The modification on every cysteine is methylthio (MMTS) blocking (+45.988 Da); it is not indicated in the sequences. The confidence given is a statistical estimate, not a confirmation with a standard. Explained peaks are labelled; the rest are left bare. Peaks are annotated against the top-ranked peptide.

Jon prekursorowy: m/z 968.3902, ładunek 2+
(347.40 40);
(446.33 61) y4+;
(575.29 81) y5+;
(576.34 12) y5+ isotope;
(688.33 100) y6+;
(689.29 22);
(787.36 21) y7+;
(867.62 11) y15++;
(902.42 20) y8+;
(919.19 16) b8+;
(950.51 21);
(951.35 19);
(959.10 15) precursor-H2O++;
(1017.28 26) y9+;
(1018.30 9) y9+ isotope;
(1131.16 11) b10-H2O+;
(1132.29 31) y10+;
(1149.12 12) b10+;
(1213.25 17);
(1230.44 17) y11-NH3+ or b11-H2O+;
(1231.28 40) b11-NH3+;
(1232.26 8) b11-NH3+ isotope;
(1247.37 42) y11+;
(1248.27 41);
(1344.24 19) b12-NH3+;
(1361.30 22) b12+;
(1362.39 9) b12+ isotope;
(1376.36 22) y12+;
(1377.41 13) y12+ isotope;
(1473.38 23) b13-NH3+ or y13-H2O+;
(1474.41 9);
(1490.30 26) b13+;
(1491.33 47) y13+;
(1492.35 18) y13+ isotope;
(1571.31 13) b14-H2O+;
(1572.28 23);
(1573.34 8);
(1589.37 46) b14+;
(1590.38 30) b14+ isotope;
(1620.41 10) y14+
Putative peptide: SNNEDEDDDDVLEVGDR
Confidence: confident, 99%
Molecular formula: C74H114N22O39
Error: +2.3 ppm
Matched intensity: 81%
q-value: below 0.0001
Organism: Bemisia tabaci
Residues the ladder does not order: S1-N2, G15-R17

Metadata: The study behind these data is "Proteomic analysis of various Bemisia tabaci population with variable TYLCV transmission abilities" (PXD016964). Organism of origin: Bemisia tabaci. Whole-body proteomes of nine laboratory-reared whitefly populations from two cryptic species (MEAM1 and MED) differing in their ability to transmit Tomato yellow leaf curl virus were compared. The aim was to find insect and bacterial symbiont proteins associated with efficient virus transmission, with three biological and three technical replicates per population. Conditions of this sample: material: whole adult insects; medium: cotton seedlings. enzyme=trypsin. Note that the instrument was LTQ Orbitrap Velos. Fragment tolerance: 0.5 m/z.